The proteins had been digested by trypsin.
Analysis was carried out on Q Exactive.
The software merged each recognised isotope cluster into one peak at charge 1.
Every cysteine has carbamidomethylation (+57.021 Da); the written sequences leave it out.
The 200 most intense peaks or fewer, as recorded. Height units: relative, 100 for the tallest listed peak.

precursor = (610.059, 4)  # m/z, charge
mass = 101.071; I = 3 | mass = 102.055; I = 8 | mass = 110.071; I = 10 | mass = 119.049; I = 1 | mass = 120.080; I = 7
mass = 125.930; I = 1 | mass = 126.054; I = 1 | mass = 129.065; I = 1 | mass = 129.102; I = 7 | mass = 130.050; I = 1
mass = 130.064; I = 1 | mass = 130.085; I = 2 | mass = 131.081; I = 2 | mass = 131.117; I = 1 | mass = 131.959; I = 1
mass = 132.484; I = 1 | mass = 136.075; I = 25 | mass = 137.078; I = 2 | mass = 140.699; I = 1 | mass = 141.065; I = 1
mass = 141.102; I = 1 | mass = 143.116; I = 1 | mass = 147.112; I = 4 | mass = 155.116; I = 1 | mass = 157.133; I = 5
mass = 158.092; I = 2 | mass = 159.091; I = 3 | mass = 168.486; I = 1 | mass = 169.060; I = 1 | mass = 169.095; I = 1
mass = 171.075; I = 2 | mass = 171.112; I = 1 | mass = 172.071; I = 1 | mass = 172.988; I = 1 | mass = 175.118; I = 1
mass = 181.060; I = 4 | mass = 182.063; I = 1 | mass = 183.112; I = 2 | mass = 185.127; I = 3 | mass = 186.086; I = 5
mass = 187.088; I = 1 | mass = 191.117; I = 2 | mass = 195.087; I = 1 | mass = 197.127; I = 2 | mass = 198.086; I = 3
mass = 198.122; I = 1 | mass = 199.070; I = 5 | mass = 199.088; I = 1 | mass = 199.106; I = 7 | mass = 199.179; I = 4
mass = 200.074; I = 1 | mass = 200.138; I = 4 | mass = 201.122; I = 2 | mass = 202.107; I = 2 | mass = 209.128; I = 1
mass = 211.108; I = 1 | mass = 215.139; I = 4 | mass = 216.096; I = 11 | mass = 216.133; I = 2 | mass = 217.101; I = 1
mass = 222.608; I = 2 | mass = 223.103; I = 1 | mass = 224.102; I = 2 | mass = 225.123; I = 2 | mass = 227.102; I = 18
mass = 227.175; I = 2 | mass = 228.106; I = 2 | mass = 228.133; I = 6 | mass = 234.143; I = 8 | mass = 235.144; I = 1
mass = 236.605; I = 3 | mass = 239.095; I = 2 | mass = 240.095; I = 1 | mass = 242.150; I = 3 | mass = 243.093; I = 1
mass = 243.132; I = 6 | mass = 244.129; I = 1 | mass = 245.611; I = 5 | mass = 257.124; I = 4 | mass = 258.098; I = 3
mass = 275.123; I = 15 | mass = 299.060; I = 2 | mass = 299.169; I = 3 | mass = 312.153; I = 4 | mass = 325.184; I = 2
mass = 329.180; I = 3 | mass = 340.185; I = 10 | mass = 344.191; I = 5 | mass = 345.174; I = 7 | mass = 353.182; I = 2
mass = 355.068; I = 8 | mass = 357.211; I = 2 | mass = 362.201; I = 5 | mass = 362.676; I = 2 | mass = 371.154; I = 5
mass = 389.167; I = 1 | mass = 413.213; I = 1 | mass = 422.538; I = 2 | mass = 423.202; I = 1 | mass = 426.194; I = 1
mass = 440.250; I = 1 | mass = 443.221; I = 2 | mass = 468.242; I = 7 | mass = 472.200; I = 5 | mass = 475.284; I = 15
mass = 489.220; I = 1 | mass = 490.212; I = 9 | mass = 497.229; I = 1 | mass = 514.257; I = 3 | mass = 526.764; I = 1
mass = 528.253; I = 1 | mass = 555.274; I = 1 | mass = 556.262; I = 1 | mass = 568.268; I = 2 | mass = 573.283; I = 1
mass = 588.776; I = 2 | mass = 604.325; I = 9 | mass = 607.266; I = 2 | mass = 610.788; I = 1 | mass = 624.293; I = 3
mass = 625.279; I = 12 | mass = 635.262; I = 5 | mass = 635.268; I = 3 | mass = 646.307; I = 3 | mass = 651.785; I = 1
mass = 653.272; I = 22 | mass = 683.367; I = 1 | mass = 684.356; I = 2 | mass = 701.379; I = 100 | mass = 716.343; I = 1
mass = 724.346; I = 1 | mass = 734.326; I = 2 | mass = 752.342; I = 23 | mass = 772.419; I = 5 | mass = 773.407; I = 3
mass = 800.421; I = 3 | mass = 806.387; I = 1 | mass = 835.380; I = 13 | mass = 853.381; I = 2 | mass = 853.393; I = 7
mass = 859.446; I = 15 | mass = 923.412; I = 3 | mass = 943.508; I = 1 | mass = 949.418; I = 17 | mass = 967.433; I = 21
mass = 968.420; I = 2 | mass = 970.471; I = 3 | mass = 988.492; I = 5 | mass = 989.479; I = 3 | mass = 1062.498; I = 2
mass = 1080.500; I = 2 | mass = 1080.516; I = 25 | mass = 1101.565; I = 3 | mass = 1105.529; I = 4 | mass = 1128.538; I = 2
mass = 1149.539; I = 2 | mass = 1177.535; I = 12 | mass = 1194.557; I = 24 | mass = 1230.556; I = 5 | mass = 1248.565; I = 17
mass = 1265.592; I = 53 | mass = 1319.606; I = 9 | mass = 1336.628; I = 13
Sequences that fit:
- HHNTYVTNLNAALESAPELQSK [very high]
Modified residues: none; Elemental formula: C105H165N31O36; Explained intensity: 83%; Cleavages seen: 20 of 21
Fragment matches: y6 at 701.379; b11 at 1265.592; imm(Y) at 136.075; b9 at 1080.516; b10 at 1194.557; b6 at 752.342; b5 at 653.272; b8 at 967.433; PE internal at 227.102; b11-NH3 at 1248.565; b8-H2O at 949.418; y8 at 859.446; b2 at 275.123; y4 at 475.284; b12 at 1336.628; b7-H2O at 835.380; b10-NH3 at 1177.535; a5 at 625.279; NT internal at 216.096; PEL internal at 340.185; imm(H) at 110.071; b12-NH3 at 1319.606; b4 at 490.212; y5 at 604.325; y2 at 234.143; imm(E) at 102.055; PE-CO internal at 199.106; PELQ internal at 468.242; y3-NH3 at 345.174; b7 at 853.393; y1-H2O at 129.102; NL internal at 228.133; LE internal at 243.132; y9 at 988.492; y3-H2O at 344.191; b4²⁺ at 245.611; NA internal at 186.086; b4-H2O at 472.200; AL-CO internal at 157.133; b3-H2O at 371.154; y7 at 772.419; y3 at 362.201; NAA internal at 257.124; NL-CO internal at 200.138; y1 at 147.112; LE-CO internal at 215.139; LQ internal at 242.150; TNL internal at 329.180; y9-H2O at 970.471; b5-H2O at 635.268; y10 at 1101.565; b4-H2O²⁺ at 236.605; b11-H2O²⁺ at 624.293; LNA internal at 299.169; AL internal at 185.127; imm(Q) at 101.071; NT-H2O internal at 198.086; b11³⁺ at 422.538; y1-NH3 at 130.085; NA-CO internal at 158.092; imm(Y) isotope at 137.078; b10-H2O²⁺ at 588.776; TNLN internal at 443.221; y6-NH3 at 684.356; VT internal at 201.122; y2-H2O at 216.133; VT-H2O internal at 183.112; b9-H2O at 1062.498; LE-H2O internal at 225.123; PE internal isotope at 228.106; b6-H2O at 734.326; b3 at 389.167; AP-CO internal at 141.102; PELQS internal at 555.274; NT internal isotope at 217.101; NLNA internal at 413.213; AP internal at 169.095; y6-H2O at 683.367; a6 at 724.346; y2 isotope at 235.144; NA internal isotope at 187.088; b3²⁺ at 195.087